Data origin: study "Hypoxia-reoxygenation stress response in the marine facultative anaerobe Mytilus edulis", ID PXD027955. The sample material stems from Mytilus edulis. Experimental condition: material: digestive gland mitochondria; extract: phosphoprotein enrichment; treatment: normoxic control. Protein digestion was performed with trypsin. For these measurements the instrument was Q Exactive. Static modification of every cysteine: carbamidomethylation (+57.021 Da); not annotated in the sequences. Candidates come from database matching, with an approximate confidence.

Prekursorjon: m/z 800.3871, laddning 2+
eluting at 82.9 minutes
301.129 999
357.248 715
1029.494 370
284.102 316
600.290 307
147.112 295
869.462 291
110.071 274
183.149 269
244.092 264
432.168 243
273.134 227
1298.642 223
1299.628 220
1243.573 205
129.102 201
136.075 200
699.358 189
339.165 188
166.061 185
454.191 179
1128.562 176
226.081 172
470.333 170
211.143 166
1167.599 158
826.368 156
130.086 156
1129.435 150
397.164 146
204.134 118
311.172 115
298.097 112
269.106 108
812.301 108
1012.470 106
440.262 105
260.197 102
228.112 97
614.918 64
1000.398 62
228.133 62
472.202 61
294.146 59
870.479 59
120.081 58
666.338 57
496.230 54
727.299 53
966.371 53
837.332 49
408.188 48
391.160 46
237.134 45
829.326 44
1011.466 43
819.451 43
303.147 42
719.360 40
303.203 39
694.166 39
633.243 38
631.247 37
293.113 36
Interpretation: ENLDVCGIVCHVGK, 0.99
Modified residues: only the fixed ones; Mass error: +3.2 ppm; Explained intensity: 37%; Backbone bonds with an ion: 10 of 13; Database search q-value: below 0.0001; From protein: DHRS4 (MEDL_55336, A0A8S3UPU8); Position in protein: 72-85; Species: Mytilus edulis; Precursor neutral mass: 1598.760 Da; Order not fixed by the main ion series: E1-N2, L3-D4, G7-I8
Peaks accounted for: 110.071 = imm(H); 129.102 = y1-H2O; 130.086 = y1-NH3; 147.112 = y1; 204.134 = y2; 226.081 = b2-H2O; 244.092 = b2; 303.203 = y3; 339.165 = b3-H2O; 397.164 = internal-VCH; 440.262 = y4; 454.191 = b4-H2O; 472.202 = b4; 496.230 = internal-VCHV; 600.290 = y5; 699.358 = y6; 869.462 = y8; 1012.470 = y9-NH3; 1029.494 = y9; 1128.562 = y10